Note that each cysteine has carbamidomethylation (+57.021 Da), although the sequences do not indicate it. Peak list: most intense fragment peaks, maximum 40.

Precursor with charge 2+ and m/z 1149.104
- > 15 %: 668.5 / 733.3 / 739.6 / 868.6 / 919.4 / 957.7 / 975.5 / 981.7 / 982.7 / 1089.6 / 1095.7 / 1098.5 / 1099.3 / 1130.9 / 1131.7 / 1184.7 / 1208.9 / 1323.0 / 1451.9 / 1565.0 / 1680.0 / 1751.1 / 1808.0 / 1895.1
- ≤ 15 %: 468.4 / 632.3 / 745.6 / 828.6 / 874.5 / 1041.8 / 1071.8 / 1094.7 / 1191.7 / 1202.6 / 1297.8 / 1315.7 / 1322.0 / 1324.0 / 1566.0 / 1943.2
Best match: TPGFSGADLENLLNEASLIAVR(+10)
Conf.: 99%
Calculated monoisotopic mass: 2296.1938 Da; Share of listed intensity explained: 82%; Bonds covered: 15 of 21; From protein: ATP-dependent zinc metalloprotease FtsH (ftsH, A0A0H3KEJ6); Location: 366-387; Organism: Staphylococcus aureus; Precursor neutral mass: 2296.193 Da; Order not shown by the fragments: P2-F4, S17-L18, I19-R22
Labelled peaks:
y4: 468.4
y6: 668.5
y7: 739.6
y8: 868.6
y9: 982.7
y10: 1095.7
y11: 1208.9
y12: 1323.0
y13: 1451.9
y14: 1565.0
y15: 1680.0
y16: 1751.1
y17: 1808.0
y18: 1895.1
y21++: 1098.5
b8: 733.3
b10: 975.5
b11: 1089.6
b12: 1202.6
b13: 1315.7
y11-NH3: 1191.7
b9-H2O: 828.6
b12-H2O: 1184.7
b13-H2O: 1297.8
y12 13C: 1324.0
y14 13C: 1566.0

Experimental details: Sample source (organism): Staphylococcus aureus subsp. aureus str. Newman. The sample: strain: Newman; material: cells; medium: chemically defined medium without methionine; treatment: methionine addition after methionine deprivation; dose: 10 mM methionine. Digest: trypsin. Expect fragment mass errors of up to 0.5 m/z.